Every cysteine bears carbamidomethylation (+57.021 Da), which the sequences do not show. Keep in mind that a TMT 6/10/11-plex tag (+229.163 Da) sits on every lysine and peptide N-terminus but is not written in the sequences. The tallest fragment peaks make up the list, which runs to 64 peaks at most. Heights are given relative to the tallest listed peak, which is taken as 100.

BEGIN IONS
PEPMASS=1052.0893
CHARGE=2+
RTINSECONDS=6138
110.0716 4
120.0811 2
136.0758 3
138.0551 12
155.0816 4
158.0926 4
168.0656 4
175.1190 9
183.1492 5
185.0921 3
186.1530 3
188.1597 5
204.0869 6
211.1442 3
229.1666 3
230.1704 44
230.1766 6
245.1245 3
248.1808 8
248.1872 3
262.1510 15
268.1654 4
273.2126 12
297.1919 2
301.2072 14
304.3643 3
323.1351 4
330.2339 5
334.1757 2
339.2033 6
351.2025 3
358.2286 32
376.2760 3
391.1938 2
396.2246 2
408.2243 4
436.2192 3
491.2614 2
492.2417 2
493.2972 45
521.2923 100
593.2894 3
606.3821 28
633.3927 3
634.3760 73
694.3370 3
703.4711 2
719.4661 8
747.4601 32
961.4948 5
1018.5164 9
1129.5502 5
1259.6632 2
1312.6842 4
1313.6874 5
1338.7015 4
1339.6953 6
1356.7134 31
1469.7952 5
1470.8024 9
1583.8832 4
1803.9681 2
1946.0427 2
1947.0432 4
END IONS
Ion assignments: imm. Y = 136.0758; int(GP) = 155.0816; y(1)-NH3+ = 158.0926; y(1)+ = 175.1190; int(IP-CO) = 183.1492; int(IP) = 211.1442; whole tag = 230.1704; y(2)-NH3+ = 245.1245; y(2)+ = 262.1510; int(PGL) = 268.1654; a(1)+ = 273.2126; b(1)+ = 301.2072; a(2)+ = 330.2339; int(GYI) = 334.1757; int(PLQ) = 339.2033; b(2)+ = 358.2286; y(3)+ = 391.1938; int(PLQG) = 396.2246; y(4)+ = 492.2417; a(3)+ = 493.2972; b(3)+ = 521.2923; y(5)+ = 593.2894; a(4)+ = 606.3821; b(4)+ = 634.3760; y(6)+ = 694.3370; a(5)+ = 719.4661; b(5)+ = 747.4601; y(9)+ = 961.4948; y(10)+ = 1018.5164; y(11)-NH3+ = 1129.5502; y(12)+ = 1259.6632; y(13)-H2O+ = 1338.7015; y(13)-NH3+ = 1339.6953; y(13)+ = 1356.7134; y(14)+ = 1469.7952; y(14)+ isotope = 1470.8024
What it could be: {"AGYIIPLQGPGLTTTESR": 0.99}
Calculated monoisotopic mass: 2102.1575 Da
Error: +3.1 ppm
Bond coverage: 14 of 17

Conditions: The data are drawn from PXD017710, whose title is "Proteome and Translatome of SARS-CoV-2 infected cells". The sample was sourced from Homo sapiens. Conditions of this sample: run type: fraction series; material: cells; fraction: 6. The protease here was trypsin. These are HCD spectra acquired on Q Exactive HF.